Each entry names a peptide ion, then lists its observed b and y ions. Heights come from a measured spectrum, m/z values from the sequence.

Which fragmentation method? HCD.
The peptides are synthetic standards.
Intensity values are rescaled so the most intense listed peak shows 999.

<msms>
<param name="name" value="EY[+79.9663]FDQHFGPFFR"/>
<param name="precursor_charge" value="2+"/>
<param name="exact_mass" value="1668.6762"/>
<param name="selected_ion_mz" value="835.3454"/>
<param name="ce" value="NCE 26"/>
<mz_array>175.12 373.08 454.23 518.26 520.15 566.31 575.78 623.33 635.17 649.31 770.40 770.82 900.29 907.46 1035.52 1047.36 1104.38 1150.54</mz_array>
<intensity_array>270 160 60 170 50 270 90 999 240 450 719 180 230 589 460 330 80 90</intensity_array>
<label>"y1" "b2" "y7++" "y8++" "b3" "y4" "y9++" "y5" "b4" "y10++" "y6" "y11++" "b6" "y7" "y8" "b7" "b8" "y9"</label>
</msms>

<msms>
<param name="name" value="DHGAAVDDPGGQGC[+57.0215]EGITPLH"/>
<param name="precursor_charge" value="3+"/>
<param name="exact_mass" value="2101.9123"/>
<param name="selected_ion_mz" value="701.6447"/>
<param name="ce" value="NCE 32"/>
<mz_array>156.08 253.09 269.16 310.11 366.21 381.15 439.69 452.19 467.26 468.20 496.71 551.26 580.35 589.25 637.37 661.81 666.28 766.41 781.31 926.44 935.39 983.46 992.41 1120.47 1225.56</mz_array>
<intensity_array>999 160 110 90 629 140 60 210 380 50 80 250 30 80 210 130 150 150 669 80 80 210 80 60 30</intensity_array>
<label>"y1" "b2" "y2" "b3" "y3" "b4" "b9++" "b5" "y4" "b10++" "b11++" "b6" "y5" "b13++" "y6" "y13++" "b7" "y7" "b8" "y8" "b10" "y9" "b11" "b12" "y12"</label>
</msms>

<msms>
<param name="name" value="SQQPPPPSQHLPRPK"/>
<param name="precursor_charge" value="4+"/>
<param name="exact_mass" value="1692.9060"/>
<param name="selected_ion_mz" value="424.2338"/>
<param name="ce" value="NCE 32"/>
<mz_array>147.11 216.10 244.17 344.16 374.23 438.26 441.21 481.78 497.32 530.31 538.26 578.83 610.40 627.36 747.46 962.55 1059.61</mz_array>
<intensity_array>130 320 120 310 150 120 350 190 999 949 190 709 500 110 370 110 110</intensity_array>
<label>"y1" "b2" "y2" "b3" "y6++" "y7++" "b4" "y8++" "y4" "y9++" "b5" "y10++" "y5" "y11++" "y6" "y8" "y9"</label>
</msms>